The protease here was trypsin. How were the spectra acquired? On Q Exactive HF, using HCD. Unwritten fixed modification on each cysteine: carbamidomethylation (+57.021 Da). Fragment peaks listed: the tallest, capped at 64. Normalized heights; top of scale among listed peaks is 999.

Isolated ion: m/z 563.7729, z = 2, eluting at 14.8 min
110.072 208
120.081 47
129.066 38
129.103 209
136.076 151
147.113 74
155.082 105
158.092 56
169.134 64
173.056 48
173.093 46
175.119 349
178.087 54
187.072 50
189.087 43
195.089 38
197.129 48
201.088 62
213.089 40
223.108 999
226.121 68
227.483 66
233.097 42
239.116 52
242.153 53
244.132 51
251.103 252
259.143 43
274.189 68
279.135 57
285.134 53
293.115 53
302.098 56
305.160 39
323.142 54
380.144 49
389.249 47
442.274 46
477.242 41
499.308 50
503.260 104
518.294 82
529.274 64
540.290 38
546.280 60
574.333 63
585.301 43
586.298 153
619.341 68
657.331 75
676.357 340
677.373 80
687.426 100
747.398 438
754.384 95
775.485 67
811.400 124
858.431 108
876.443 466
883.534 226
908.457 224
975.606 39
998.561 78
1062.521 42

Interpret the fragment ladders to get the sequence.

In neutral form, the 2+ precursor at m/z 563.7729 has a mass of 1125.531 Da.

Stepping through the y ions from the C-terminus, beginning from water plus a proton (19.018):
y1 175.119: +156.101 = R
y3 389.249: +214.130 = tentatively L/I + T, order unknown
y4 518.294: +129.045 = E
y5 619.341: +101.047 = T
y6 676.357: +57.016 = G
y7 747.398: +71.041 = A
y8 876.443: +129.045 = E
Spacing between the final y ion and MH+: 250.10 = tentatively S + Y, order unknown

b ladder, read from the N-terminal end, beginning with a proton (1.007):
b2 251.103: +250.096 = tentatively S + Y, order unknown
b3 380.144: +129.041 = E

So far the sequence reads <gap 250.096>EAGTE<gap 214.130>R, with masses in place of the unread parts.

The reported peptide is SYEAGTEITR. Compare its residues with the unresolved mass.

Gap 250.096 -> SY (250.095)
Gap 214.130 -> IT (214.132)
The peptide's calculated mass is 1125.530 Da.

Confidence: 99%
Assignments:
| m/z | ion |
|---|---|
| 175.119 | y1 |
| 389.249 | y3 |
| 518.294 | y4 |
| 619.341 | y5 |
| 676.357 | y6 |
| 747.398 | y7 |
| 876.443 | y8 |
| 251.103 | b2 |
| 380.144 | b3 |
| 158.092 | y1-NH3 |
| 259.143 | y2-NH3 |
| 858.431 | y8-H2O |
| 223.108 | a2 |
| 129.066 | internal AG |
| 173.093 | internal EA-CO |
| 201.088 | internal EA |
| 293.115 | internal YE |
| 136.076 | Imm-Y |